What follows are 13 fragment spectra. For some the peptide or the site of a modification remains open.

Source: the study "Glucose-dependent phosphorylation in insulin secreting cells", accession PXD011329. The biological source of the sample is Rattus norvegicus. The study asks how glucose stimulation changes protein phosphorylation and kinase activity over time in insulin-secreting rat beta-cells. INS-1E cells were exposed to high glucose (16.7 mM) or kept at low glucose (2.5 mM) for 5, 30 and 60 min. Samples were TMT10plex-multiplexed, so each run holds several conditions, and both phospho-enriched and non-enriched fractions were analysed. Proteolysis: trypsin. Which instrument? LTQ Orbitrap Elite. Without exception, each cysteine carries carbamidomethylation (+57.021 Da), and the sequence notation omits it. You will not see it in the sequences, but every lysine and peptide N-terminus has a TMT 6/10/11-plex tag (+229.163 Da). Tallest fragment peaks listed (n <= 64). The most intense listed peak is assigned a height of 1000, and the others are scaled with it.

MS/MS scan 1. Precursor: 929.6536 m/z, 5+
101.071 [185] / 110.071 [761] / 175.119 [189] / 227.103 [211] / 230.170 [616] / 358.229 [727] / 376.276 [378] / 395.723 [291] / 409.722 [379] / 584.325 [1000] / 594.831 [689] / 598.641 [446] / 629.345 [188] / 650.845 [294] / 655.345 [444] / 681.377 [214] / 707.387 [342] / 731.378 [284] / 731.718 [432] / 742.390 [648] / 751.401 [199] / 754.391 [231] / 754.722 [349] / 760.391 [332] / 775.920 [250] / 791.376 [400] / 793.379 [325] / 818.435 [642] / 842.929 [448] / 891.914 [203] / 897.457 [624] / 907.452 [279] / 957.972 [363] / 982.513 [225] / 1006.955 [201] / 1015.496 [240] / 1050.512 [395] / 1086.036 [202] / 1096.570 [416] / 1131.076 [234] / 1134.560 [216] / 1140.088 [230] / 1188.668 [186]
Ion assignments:
* 376.276 = y1 +K
* 594.831 = y8 2+
* 791.376 = y11 2+ +PES(+79.97)
* 891.914 = y13 2+ +SN
* 1006.955 = y15 2+ +TE
* 358.229 = b1 +Q
* 584.325 = b3 +PE
* 681.377 = b4 +P
* 818.435 = b5 +H
* 409.722 = b5 2+
* 650.845 = b10 2+
* 707.387 = b11 2+ +L
* 775.920 = b12 2+ +H
* 897.457 = b14 2+ +QD
* 598.641 = b14 3+
* 982.513 = b16 2+ +LG
* 655.345 = b16 3+
* 1096.570 = b18 2+ +LD
* 731.378 = b18 3+
* 1140.088 = b19 2+ +S
* 760.391 = b19 3+
* 629.345 = y9-H3PO4 2+
* 742.390 = y11-H3PO4 2+
* 842.929 = y13-H3PO4 2+
* 907.452 = y14-H3PO4 2+
* 957.972 = y15-H3PO4 2+
* 1050.512 = y17-H3PO4 2+
* 1086.036 = y18-H3PO4 2+
* 1134.560 = y19-H3PO4 2+
* 1131.076 = b19-H2O 2+
* 227.103 = int(PE)
* 101.071 = Imm-Q
* 110.071 = Imm-H
* 230.170 = cleaved tag
* 731.718 = b18 3+ 13C
Hits:
  QPEPHPGSLQLHQDLGLDSPAGQTESNPES(+79.97)PQREQSSK, probability 95%
Molecular formula: C187[13C]8H310N55[15N]2O72P
Error: +0.5 ppm
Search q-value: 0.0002
Precursor neutral mass: 4643.232 Da

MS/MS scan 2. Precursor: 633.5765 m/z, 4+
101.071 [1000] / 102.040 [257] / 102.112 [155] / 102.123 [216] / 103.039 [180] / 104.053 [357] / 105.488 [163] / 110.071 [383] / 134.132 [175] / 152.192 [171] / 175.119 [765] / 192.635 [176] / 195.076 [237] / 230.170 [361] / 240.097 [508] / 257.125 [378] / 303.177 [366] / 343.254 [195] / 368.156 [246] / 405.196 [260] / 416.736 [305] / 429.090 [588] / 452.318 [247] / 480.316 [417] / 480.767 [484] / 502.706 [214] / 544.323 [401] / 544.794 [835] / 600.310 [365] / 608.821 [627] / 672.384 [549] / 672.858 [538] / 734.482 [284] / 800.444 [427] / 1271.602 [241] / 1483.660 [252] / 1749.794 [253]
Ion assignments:
* 175.119 = y1 +R
* 303.177 = y2 +Q
* 544.323 = y4 +QL
* 672.384 = y5 +Q
* 800.444 = y6 +Q
* 343.254 = b1 +L
* 480.316 = b2 +H
* 416.736 = b5 2+ +HQS
* 480.767 = b6 2+ +Q
* 544.794 = b7 2+ +Q
* 608.821 = b8 2+ +Q
* 672.858 = b9 2+ +Q
* 600.310 = b8-NH3 2+
* 452.318 = a2
* 257.125 = int(QQ)
* 101.071 = Imm-Q
* 104.053 = Imm-M
* 110.071 = Imm-H
* 230.170 = cleaved tag
Hits:
  LHHQSQQQQMQQQQQLQR, probability 99%
Molecular formula: C101[13C]4H172N37[15N]O33S
Error: -0.2 ppm
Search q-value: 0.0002
Precursor neutral mass: 2530.277 Da

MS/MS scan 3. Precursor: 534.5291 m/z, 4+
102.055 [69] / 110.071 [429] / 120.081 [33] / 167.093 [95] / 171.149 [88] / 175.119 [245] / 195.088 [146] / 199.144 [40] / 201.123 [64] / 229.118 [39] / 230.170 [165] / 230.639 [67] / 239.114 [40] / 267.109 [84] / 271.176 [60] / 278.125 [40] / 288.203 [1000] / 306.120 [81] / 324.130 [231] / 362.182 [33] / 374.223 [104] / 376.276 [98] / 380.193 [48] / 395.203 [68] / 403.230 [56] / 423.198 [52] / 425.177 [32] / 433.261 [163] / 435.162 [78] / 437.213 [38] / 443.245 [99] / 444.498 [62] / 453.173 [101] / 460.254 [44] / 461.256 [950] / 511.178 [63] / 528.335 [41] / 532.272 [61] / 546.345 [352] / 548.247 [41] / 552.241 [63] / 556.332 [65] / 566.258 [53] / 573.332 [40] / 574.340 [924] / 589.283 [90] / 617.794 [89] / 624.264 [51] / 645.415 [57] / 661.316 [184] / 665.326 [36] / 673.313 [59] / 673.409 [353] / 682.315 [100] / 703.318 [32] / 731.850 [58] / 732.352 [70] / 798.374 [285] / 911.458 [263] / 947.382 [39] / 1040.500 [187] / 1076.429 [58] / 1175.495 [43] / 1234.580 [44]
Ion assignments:
* 175.119 = y1 +R
* 288.203 = y2 +I
* 403.230 = y3 +D
* 532.272 = y4 +E
* 661.316 = y5 +E
* 798.374 = y6 +H
* 911.458 = y7 +L
* 1040.500 = y8 +E
* 589.283 = y9 2+ +H
* 1234.580 = y10 +G
* 617.794 = y10 2+
* 682.315 = y11 2+ +E
* 731.850 = y12 2+ +V
* 374.223 = b2 +SG
* 461.256 = b3 +S
* 574.340 = b4 +I
* 673.409 = b5 +V
* 271.176 = y2-NH3
* 673.313 = y11-H2O 2+
* 443.245 = b3-H2O
* 556.332 = b4-H2O
* 433.261 = a3
* 546.345 = a4
* 645.415 = a5
* 167.093 = int(GH-CO)
* 171.149 = int(VV-CO)
* 195.088 = int(GH)
* 199.144 = int(VV)
* 201.123 = int(SI)
* 229.118 = int(VE)
* 239.114 = int(HE-CO)
* 267.109 = int(HE)
* 306.120 = int(EGH-H2O)
* 324.130 = int(EGH)
* 362.182 = int(HEL-H2O)
* 380.193 = int(HEL)
* 423.198 = int(VEGH)
* 437.213 = int(GHEL)
* 453.173 = int(EGHE)
* 511.178 = int(HEED)
* 102.055 = Imm-E
* 110.071 = Imm-H
* 230.170 = cleaved tag
* 732.352 = y12 2+ 13C
Hits:
  SGSIVVEGHELHEEDIR, probability 99%
Molecular formula: C88[13C]4H148N25[15N]O32
Error: +0.7 ppm
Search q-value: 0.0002
Precursor neutral mass: 2134.087 Da

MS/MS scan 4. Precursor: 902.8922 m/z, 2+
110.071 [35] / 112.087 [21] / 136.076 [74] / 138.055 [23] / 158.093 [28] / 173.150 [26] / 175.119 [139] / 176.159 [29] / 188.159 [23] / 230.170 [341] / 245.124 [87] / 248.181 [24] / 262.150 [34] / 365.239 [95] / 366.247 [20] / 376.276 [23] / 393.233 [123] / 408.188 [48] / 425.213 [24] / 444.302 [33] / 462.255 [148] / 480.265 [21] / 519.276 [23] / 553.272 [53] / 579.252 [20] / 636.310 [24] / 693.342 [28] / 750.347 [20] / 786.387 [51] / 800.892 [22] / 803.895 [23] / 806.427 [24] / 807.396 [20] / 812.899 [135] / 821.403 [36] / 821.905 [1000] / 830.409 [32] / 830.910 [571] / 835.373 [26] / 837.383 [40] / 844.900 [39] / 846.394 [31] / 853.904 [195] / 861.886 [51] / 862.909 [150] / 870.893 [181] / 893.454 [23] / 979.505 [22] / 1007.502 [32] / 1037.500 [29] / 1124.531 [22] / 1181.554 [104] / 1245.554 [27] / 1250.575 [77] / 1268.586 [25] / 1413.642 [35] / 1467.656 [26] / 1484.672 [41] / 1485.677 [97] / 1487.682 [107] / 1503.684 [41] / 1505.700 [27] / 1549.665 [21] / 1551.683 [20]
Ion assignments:
* 175.119 = y1 +R
* 262.150 = y2 +S
* 425.213 = y3 +Y
* 553.272 = y5 +GA
* 1245.554 = y12
* 393.233 = b1 +Y
* 158.093 = y1-NH3
* 245.124 = y2-NH3
* 408.188 = y3-NH3
* 636.310 = y6-CH4SO
* 750.347 = y7-CH4SO
* 837.383 = y8-CH4SO
* 1037.500 = y10-CH4SO
* 1124.531 = y11-CH4SO
* 1181.554 = y12-CH4SO
* 462.255 = b2-H3PO4
* 519.276 = b3-H3PO4
* 693.342 = b5-H3PO4
* 806.427 = b6-H3PO4
* 893.454 = b7-H3PO4
* 1007.502 = b8-H3PO4
* 365.239 = a1
* 853.904 = parent-H3PO4 2+
* 870.893 = parent-CH4SO 2+
* 112.087 = Imm-R-NH3
* 136.076 = Imm-Y
* 230.170 = cleaved tag
Hits:
  YS(+79.97)GSSLSNM(+15.99)GAYSR, probability 70%
  YSGS(+79.97)SLSNM(+15.99)GAYSR, probability 10%
  YSGSS(+79.97)LSNM(+15.99)GAYSR, probability 10%
  YSGSSLS(+79.97)NM(+15.99)GAYSR, probability 5%
The peaks do not settle the modification site.
Precursor neutral mass: 1803.770 Da

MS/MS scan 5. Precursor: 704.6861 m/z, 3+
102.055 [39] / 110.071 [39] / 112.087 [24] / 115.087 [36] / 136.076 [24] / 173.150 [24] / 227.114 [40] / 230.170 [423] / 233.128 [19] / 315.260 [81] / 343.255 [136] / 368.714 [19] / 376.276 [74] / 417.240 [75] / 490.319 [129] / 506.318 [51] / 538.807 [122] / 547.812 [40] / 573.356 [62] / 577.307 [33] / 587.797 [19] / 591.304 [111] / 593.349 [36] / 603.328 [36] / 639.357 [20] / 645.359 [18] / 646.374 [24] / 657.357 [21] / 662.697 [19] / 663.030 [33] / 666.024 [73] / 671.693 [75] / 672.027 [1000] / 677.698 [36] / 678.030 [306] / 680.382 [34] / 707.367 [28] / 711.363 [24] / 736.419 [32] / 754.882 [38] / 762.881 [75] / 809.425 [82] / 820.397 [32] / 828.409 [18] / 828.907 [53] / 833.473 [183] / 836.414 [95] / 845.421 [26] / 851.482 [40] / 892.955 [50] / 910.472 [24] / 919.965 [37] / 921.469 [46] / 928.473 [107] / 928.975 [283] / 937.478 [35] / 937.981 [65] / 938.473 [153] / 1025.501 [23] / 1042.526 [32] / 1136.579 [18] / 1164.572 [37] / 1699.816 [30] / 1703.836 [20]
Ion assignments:
* 376.276 = y1 +K
* 490.319 = y2 +N
* 587.797 = y7 2+
* 343.255 = b1 +L
* 506.318 = b2 +Y
* 593.349 = b3 +S
* 680.382 = b4 +S
* 809.425 = b5 +E
* 938.473 = b6 +E
* 1025.501 = b7 +S
* 591.304 = b8 2+ +R
* 573.356 = y3-H3PO4
* 736.419 = y4-H3PO4
* 368.714 = y4-H3PO4 2+
* 833.473 = y5-H3PO4
* 417.240 = y5-H3PO4 2+
* 538.807 = y7-H3PO4 2+
* 603.328 = y8-H3PO4 2+
* 711.363 = y10-H3PO4 2+
* 754.882 = y11-H3PO4 2+
* 836.414 = y12-H3PO4 2+
* 1164.572 = b8-NH3
* 762.881 = b11-H3PO4 2+
* 315.260 = a1
* 910.472 = a6
* 672.027 = parent-H3PO4 3+
* 102.055 = Imm-E
* 112.087 = Imm-R-NH3
* 136.076 = Imm-Y
* 230.170 = cleaved tag
Hits:
  LYSSEESRPYT(+79.97)NK, probability 99%
Molecular formula: C84[13C]8H145N20[15N]2O32P
Error: +1.1 ppm
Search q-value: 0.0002
Precursor neutral mass: 2111.036 Da

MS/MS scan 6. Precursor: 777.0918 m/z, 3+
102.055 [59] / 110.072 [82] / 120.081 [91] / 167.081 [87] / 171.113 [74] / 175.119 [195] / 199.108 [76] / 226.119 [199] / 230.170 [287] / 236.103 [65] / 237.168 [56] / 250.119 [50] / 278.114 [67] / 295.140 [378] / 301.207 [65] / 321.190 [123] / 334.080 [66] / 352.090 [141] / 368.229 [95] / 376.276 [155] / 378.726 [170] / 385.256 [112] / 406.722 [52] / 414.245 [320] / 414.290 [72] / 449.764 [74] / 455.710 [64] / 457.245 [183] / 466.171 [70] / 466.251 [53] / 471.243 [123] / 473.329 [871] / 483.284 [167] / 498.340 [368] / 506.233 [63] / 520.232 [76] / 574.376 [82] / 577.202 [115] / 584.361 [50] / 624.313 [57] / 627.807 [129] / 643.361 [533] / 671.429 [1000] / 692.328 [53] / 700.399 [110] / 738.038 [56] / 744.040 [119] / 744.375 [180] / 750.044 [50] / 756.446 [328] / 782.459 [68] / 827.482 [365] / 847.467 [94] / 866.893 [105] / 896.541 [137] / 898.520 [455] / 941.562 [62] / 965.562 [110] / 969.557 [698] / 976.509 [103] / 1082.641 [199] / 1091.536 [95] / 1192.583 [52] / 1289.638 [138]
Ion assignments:
* 376.276 = y1 +K
* 473.329 = y2 +P
* 237.168 = y2 2+
* 574.376 = y3 +T
* 671.429 = y4 +P
* 896.541 = y6 +PQ
* 624.313 = y9 2+ +PSS(+79.97)
* 301.207 = b1 +A
* 414.290 = b2 +L
* 643.361 = b5 +GGD
* 756.446 = b6 +L
* 827.482 = b7 +A
* 898.520 = b8 +A
* 969.557 = b9 +A
* 1082.641 = b10 +I
* 782.459 = y5-NH3
* 965.562 = y7-H3PO4
* 483.284 = y7-H3PO4 2+
* 941.562 = a9
* 171.113 = int(LG)
* 199.108 = int(PT)
* 226.119 = int(PQ)
* 334.080 = int(PSS(+79.97)-H2O)
* 352.090 = int(PSS(+79.97))
* 577.202 = int(PSS(+79.97)PQ)
* 230.170 = cleaved tag
Hits:
  ALGGDLAAAIPSS(+79.97)PQPTPK, probability 95%
Molecular formula: C95[13C]8H172N23[15N]2O33P
Error: +1.7 ppm
Precursor neutral mass: 2328.254 Da

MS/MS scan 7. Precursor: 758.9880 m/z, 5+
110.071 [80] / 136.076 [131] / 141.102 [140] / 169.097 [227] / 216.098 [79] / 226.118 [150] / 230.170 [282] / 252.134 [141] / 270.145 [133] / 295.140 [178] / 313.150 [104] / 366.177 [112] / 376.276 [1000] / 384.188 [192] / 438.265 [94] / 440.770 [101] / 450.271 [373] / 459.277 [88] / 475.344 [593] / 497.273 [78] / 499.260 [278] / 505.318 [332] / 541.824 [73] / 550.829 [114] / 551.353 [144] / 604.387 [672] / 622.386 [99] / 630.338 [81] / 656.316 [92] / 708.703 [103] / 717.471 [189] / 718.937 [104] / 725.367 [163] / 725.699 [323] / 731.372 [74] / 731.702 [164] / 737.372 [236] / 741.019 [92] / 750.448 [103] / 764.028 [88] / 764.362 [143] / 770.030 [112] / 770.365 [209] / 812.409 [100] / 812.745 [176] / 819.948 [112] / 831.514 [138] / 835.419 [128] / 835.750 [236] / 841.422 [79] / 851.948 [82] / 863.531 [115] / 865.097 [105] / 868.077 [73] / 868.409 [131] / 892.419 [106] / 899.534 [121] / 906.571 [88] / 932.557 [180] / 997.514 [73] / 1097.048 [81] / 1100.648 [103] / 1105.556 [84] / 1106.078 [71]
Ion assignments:
* 376.276 = y1 +K
* 475.344 = y2 +V
* 604.387 = y3 +E
* 717.471 = y4 +L
* 831.514 = y5 +N
* 932.557 = y6 +T
* 1100.648 = y8 +PA
* 550.829 = y8 2+
* 997.514 = b4
* 499.260 = b4 2+
* 741.019 = b15 3+
* 770.030 = b16 3+ +S
* 541.824 = y8-H2O 2+
* 899.534 = b4-H3PO4
* 450.271 = b4-H3PO4 2+
* 1105.556 = b16-H3PO4 2+
* 141.102 = int(AP-CO)
* 169.097 = int(AP)
* 216.098 = int(QS)
* 226.118 = int(PQ)
* 252.134 = int(PAT-H2O)
* 270.145 = int(PAT)
* 295.140 = int(SPQ-H2O)
* 313.150 = int(SPQ)
* 384.188 = int(PQSA)
* 497.273 = int(PATNL)
* 110.071 = Imm-H
* 230.170 = cleaved tag
* 770.365 = b16 3+ 13C
Hits:
  KQS(+79.97)DPHSMDRDGQTVSPQSAPATNLEVK, probability 85%
Molecular formula: C148[13C]12H264N42[15N]3O56PS
Error: +1.9 ppm
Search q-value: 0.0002
Precursor neutral mass: 3789.904 Da

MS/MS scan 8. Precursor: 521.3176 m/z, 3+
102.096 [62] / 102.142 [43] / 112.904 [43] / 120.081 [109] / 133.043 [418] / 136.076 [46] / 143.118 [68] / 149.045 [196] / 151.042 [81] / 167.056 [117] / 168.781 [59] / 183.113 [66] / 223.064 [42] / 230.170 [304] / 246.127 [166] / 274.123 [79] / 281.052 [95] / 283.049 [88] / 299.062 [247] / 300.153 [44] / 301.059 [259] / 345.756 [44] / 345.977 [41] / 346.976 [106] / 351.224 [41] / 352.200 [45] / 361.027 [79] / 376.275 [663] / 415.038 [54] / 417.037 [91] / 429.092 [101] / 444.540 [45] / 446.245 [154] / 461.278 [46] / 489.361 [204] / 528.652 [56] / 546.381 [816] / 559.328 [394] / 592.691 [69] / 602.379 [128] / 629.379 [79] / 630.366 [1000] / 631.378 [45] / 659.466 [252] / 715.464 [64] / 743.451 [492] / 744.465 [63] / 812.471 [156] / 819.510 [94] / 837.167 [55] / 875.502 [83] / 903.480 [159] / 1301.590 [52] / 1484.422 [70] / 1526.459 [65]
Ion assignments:
* 376.275 = y1 +K
* 489.361 = y2 +L
* 546.381 = y3 +G
* 659.466 = y4 +L
* 446.245 = b2 +SE
* 559.328 = b3 +L
* 630.366 = b4 +A
* 743.451 = b5 +L
* 903.480 = b6 +C
* 246.127 = int(LC-CO)
* 274.123 = int(LC)
* 133.043 = Imm-C(cam)
* 230.170 = cleaved tag
Hits:
  SELALCLGLK, probability 99%
Molecular formula: C64[13C]8H126N14[15N]2O19S
Error: -0.3 ppm
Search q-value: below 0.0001
Precursor neutral mass: 1560.931 Da

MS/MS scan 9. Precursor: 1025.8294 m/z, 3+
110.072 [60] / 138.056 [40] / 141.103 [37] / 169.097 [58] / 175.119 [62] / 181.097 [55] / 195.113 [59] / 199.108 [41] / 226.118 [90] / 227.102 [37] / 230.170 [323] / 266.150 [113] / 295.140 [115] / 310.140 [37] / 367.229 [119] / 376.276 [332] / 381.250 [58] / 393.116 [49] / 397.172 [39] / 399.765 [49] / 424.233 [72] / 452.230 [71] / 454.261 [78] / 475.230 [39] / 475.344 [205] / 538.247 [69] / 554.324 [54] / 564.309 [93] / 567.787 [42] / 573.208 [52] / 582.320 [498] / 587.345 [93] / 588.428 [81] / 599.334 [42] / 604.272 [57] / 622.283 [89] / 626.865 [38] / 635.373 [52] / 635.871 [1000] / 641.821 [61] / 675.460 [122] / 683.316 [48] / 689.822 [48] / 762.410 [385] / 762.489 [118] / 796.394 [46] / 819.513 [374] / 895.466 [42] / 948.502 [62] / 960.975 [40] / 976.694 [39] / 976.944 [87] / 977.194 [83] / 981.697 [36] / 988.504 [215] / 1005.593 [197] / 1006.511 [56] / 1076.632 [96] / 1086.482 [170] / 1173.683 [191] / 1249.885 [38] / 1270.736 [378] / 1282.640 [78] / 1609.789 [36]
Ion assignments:
* 376.276 = y1 +K
* 475.344 = y2 +V
* 588.428 = y3 +I
* 675.460 = y4 +S
* 762.489 = y5 +S
* 819.513 = y6 +G
* 1005.593 = y7 +W
* 1076.632 = y8 +A
* 1173.683 = y9 +P
* 587.345 = y9 2+
* 1270.736 = y10 +P
* 635.871 = y10 2+
* 367.229 = b1 +H
* 454.261 = b2 +S
* 582.320 = b3 +Q
* 1086.482 = b7
* 626.865 = y10-H2O 2+
* 564.309 = b3-H2O
* 762.410 = b5-H3PO4
* 988.504 = b7-H3PO4
* 554.324 = a3
* 141.103 = int(PA-CO)
* 169.097 = int(PA)
* 181.097 = int(PT-H2O)
* 195.113 = int(PP)
* 199.108 = int(PT)
* 226.118 = int(QP)
* 227.102 = int(PE)
* 266.150 = int(PPA)
* 393.116 = int(PQS(+79.97))
* 452.230 = int(PPAW)
* 110.072 = Imm-H
* 230.170 = cleaved tag
Hits:
  HSQPT(+79.97)PEPQS(+79.97)PTEPPAWGSSIVK, probability 95%
Molecular formula: C125[13C]8H207N31[15N]2O46P2
Error: +3.5 ppm
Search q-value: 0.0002
Precursor neutral mass: 3074.466 Da

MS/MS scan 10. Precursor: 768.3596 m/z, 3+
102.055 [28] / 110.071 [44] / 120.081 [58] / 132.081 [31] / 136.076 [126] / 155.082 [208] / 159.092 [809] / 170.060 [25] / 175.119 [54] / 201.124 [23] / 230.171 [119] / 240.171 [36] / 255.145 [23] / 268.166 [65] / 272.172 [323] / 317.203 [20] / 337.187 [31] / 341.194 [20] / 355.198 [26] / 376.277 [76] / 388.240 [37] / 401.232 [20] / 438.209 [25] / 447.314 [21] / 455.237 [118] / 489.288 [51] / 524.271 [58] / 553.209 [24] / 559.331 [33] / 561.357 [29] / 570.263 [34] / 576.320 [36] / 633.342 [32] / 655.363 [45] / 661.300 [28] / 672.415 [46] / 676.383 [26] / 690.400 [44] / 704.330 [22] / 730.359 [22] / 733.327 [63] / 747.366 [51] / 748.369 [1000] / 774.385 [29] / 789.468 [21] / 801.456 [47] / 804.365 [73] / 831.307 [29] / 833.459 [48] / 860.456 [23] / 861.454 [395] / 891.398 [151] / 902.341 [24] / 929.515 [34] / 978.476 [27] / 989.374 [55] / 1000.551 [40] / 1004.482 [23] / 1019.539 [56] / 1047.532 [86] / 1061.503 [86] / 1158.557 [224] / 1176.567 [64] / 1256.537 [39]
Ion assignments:
* 175.119 = y1 +R
* 272.172 = y2 +P
* 553.209 = y4 +NS(+79.97)
* 831.307 = y6 +YD
* 902.341 = y7 +A
* 989.374 = y8 +S
* 1256.537 = y11 +PGL
* 317.203 = b1 +S
* 388.240 = b2 +A
* 489.288 = b3 +T
* 576.320 = b4 +S
* 633.342 = b5 +G
* 748.369 = b6 +D
* 861.454 = b7 +I
* 1047.532 = b8 +W
* 255.145 = y2-NH3
* 341.194 = y3-H3PO4
* 455.237 = y4-H3PO4
* 570.263 = y5-H3PO4
* 733.327 = y6-H3PO4
* 804.365 = y7-H3PO4
* 891.398 = y8-H3PO4
* 1004.482 = y9-H3PO4
* 1061.503 = y10-H3PO4
* 1158.557 = y11-H3PO4
* 730.359 = b6-H2O
* 833.459 = a7
* 1019.539 = a8
* 155.082 = int(PG)
* 201.124 = int(LS)
* 268.166 = int(PGL)
* 355.198 = int(PGLS)
* 136.076 = Imm-Y
* 159.092 = Imm-W
* 230.171 = cleaved tag
Hits:
  SATSGDIWPGLSAYDNS(+79.97)PR, probability 99%
Molecular formula: C94[13C]4H149N25[15N]O36P
Error: +4.3 ppm
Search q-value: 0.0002
Precursor neutral mass: 2302.057 Da

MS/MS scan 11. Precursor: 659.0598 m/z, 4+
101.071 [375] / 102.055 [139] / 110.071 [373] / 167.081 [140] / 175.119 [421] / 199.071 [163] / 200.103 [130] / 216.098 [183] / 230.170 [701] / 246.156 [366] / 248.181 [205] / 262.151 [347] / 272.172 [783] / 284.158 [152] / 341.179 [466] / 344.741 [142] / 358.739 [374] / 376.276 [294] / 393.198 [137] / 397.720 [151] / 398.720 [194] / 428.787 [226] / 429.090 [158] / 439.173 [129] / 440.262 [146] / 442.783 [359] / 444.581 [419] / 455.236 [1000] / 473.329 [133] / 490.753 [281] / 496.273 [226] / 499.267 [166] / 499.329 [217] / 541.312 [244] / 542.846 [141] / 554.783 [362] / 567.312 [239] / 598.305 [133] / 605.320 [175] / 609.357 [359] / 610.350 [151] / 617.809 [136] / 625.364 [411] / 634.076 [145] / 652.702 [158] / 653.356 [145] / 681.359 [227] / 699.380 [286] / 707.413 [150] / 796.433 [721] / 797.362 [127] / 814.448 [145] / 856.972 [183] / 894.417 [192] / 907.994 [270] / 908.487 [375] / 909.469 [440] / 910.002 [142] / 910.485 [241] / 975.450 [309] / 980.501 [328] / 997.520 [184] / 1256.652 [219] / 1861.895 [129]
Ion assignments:
* 175.119 = y1 +R
* 272.172 = y2 +P
* 439.173 = y3 +S(+79.97)
* 797.362 = y7
* 894.417 = y8 +P
* 496.273 = b2 +EH
* 567.312 = b3 +A
* 284.158 = b3 2+
* 681.359 = b4 +N
* 341.179 = b4 2+
* 397.720 = b5 2+ +I
* 909.469 = b6 +D
* 455.236 = b6 2+
* 980.501 = b7 +A
* 490.753 = b7 2+
* 554.783 = b8 2+ +Q
* 598.305 = b9 2+ +S
* 440.262 = y4-H3PO4
* 541.312 = y5-H3PO4
* 699.380 = y7-H3PO4
* 796.433 = y8-H3PO4
* 398.720 = y8-H3PO4 2+
* 910.485 = y9-H3PO4
* 997.520 = y10-H3PO4
* 617.809 = b10-H2O 2+
* 653.356 = a4
* 200.103 = int(AQ)
* 216.098 = int(QS)
* 101.071 = Imm-Q
* 102.055 = Imm-E
* 110.071 = Imm-H
* 230.170 = cleaved tag
Hits:
  EHANIDAQSGSQASNPSATVS(+79.97)PR, probability 98%
Molecular formula: C101[13C]4H171N33[15N]O43P
Error: +0.7 ppm
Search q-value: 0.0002
Precursor neutral mass: 2632.210 Da

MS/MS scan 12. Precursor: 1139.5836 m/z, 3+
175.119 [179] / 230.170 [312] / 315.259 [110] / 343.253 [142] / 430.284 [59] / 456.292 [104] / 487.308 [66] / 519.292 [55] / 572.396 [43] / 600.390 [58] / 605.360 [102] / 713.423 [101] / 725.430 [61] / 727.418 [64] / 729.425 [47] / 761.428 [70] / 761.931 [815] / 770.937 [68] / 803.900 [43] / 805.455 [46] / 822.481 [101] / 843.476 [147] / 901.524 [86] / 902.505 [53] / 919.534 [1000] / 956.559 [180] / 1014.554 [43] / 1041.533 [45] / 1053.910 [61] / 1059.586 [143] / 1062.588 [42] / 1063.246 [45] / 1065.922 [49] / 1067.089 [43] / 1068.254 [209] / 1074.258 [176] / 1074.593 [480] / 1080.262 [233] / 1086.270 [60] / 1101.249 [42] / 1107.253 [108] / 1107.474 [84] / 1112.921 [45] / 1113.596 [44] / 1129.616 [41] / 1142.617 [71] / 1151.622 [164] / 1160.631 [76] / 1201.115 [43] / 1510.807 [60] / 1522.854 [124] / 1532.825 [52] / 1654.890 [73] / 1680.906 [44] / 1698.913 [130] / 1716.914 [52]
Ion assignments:
* 175.119 = y1 +R
* 456.292 = y4 +PLA
* 725.430 = y7 +PTA
* 822.481 = y8 +P
* 919.534 = y9 +P
* 343.253 = b1 +L
* 430.284 = b2 +S
* 487.308 = b3 +G
* 600.390 = b4 +I
* 843.476 = b6 +NE
* 956.559 = b7 +I
* 605.360 = b9 2+ +PR
* 727.418 = b11 2+ +PF
* 805.455 = y8-NH3
* 901.524 = y9-H2O
* 902.505 = y9-NH3
* 1698.913 = y17-H3PO4
* 1522.854 = b12-H3PO4
* 761.931 = b12-H3PO4 2+
* 315.259 = a1
* 572.396 = a4
* 230.170 = cleaved tag
Hits:
  LSGINEIPRPFS(+79.97)PPITSNTS(+79.97)PPPTAPLAR, probability 80%
  LSGINEIPRPFS(+79.97)PPITS(+79.97)NTSPPPTAPLAR, probability 10%
The peaks do not settle the modification site.
Precursor neutral mass: 3415.729 Da

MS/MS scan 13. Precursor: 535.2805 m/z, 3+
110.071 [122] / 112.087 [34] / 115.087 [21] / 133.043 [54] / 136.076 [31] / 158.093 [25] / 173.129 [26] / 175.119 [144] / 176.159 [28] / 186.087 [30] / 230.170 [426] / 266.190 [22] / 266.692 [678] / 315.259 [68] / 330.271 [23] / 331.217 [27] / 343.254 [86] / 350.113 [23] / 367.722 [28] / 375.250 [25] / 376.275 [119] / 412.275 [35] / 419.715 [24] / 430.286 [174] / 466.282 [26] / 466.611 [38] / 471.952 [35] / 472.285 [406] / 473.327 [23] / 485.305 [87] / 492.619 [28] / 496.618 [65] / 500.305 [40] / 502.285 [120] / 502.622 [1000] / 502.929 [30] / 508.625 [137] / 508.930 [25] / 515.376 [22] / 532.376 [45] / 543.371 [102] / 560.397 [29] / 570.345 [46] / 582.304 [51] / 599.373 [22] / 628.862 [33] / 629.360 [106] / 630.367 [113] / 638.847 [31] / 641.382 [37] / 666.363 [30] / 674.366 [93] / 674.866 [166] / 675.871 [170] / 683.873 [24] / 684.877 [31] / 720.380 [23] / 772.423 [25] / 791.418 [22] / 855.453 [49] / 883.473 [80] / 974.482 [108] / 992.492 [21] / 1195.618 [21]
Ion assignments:
* 175.119 = y1 +R
* 532.376 = y2 +K
* 266.692 = y2 2+
* 367.722 = y4 2+ +SD
* 343.254 = b1 +I
* 430.286 = b2 +S
* 543.371 = b3 +I
* 158.093 = y1-NH3
* 582.304 = y8-H3PO4 2+
* 412.275 = b2-H2O
* 772.423 = b5-H3PO4
* 974.482 = b7-H3PO4
* 315.259 = a1
* 515.376 = a3
* 502.622 = parent-H3PO4 3+
* 112.087 = Imm-R-NH3
* 133.043 = Imm-C(cam)
* 230.170 = cleaved tag
Hits:
  ISICS(+79.97)SDKR, probability 90%
  ISICSS(+79.97)DKR, probability 5%
The peaks do not settle the modification site.
Molecular formula: C58[13C]8H117N16[15N]2O23PS
Error: -0.6 ppm
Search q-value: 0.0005
Precursor neutral mass: 1602.820 Da